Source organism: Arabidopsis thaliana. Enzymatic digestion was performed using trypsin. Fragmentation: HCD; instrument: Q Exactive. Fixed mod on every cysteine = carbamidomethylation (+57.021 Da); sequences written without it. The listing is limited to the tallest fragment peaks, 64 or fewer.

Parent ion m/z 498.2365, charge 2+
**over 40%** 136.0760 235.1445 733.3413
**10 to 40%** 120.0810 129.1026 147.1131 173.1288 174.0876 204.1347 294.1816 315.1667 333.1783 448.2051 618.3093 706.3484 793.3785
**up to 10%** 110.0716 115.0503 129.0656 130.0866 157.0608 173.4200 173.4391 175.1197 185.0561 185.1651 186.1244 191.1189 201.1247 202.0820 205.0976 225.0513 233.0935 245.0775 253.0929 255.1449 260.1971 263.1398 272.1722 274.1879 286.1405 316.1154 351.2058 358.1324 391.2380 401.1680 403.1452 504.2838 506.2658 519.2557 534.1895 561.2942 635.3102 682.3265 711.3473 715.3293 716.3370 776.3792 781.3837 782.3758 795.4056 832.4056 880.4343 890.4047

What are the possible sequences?
YVDGLDEGK (good, 90%)

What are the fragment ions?
129.1026 y_1-H2O; 130.0866 y_1-NH3; 136.0760 imm(Y); 147.1131 y_1; 186.1244 y_2-H2O; 204.1347 y_2; 235.1445 a_2; 245.0775 internal-DE; 263.1398 b_2; 286.1405 internal-DGL; 315.1667 y_3-H2O; 333.1783 y_3; 401.1680 internal-DGLD; 448.2051 y_4; 561.2942 y_5; 618.3093 y_6; 715.3293 y_7-H2O; 733.3413 y_7; 832.4056 y_8

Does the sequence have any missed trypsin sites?
No.

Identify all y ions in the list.
y1, y2, y3, y4, y5, y6, y7 and y8.

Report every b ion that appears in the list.
b2.